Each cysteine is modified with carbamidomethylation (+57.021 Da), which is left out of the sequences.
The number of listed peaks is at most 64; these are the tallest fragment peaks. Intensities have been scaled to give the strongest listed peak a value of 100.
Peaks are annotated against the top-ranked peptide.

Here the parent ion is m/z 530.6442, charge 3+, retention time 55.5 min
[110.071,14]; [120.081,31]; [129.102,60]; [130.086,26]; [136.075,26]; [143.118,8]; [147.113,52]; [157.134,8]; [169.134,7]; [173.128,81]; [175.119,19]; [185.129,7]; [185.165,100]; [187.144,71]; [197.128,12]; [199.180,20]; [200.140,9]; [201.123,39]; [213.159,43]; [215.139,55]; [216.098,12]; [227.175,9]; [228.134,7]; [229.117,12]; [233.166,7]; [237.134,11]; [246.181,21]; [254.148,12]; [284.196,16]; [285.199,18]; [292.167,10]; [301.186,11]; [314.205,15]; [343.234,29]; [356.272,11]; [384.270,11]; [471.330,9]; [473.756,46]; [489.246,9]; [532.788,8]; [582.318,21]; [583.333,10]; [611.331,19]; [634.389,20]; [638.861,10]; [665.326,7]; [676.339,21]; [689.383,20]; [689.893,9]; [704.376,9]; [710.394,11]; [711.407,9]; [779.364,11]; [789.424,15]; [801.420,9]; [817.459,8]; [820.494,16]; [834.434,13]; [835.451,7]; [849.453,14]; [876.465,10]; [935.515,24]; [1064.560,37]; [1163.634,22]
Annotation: [(129.102, "y1-H2O+"), (130.086, "y1-NH3+"), (136.075, "immonium Y"), (147.113, "y1+"), (185.165, "a2+"), (213.159, "b2+"), (246.181, "y2+"), (314.205, "b3+"), (343.234, "y3+"), (471.330, "y4+"), (532.788, "y9++"), (582.318, "y10++"), (634.389, "y5+"), (638.861, "y11++"), (689.383, "y12++"), (820.494, "y7+"), (935.515, "y8+"), (1064.560, "y9+"), (1163.634, "y10+")]
Proposed peptide: VLTLVEDSVYKPVK (prob. 0.99)
Formula: C74H124N16O22; Calculated monoisotopic mass: 1588.9076 Da; Matched intensity: 42%; Backbone bonds with an ion: 11 of 13; Organism: Nasonia vitripennis; Measured neutral mass: 1588.911 Da; Order not fixed by the main ion series: V1-L2, S8-V9

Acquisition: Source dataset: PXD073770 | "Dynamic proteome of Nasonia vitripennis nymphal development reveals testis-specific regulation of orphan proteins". Sample: Nasonia vitripennis. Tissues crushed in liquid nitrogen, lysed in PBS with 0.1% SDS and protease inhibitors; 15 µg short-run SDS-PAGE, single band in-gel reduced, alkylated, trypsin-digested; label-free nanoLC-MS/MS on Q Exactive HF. Proteins were cut into peptides with trypsin. Recorded on Q Exactive HF.